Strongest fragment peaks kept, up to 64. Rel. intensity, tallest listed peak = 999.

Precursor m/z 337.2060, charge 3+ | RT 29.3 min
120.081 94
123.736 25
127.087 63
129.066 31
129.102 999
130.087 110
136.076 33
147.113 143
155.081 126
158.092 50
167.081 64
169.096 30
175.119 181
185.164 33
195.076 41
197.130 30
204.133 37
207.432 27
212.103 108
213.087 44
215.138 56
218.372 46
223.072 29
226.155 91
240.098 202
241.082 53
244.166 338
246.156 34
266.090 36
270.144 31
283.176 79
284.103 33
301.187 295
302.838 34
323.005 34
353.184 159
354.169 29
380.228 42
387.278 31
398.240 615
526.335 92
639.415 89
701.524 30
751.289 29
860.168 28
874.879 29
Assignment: QEIIKPGPK [toss-up, 50%] or QEILKPGPK [toss-up, 50%]
Neutral mass: 1008.596 Da
Interpreted peaks (top candidate):
127.09: int(PG-CO)
129.10: y1-H2O
130.09: y1-NH3
147.11: y1
155.08: int(PG)
226.16: y2-H2O
240.10: b2-H2O
241.08: b2-NH3
244.17: y2
283.18: y3-H2O
301.19: y3
353.18: b3-H2O
354.17: b3-NH3
380.23: y4-H2O
398.24: y4
526.34: y5
639.42: y6

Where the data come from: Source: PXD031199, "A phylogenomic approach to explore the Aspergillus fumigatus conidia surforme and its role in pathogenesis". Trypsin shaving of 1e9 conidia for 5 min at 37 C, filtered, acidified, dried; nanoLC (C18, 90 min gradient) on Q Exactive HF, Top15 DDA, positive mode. Conditions of this sample: material: conidial surface peptides (trypsin shaving); medium: potato dextrose agar. The protein sample was treated with trypsin for digestion. Tandem mass spectra were obtained on Q Exactive HF.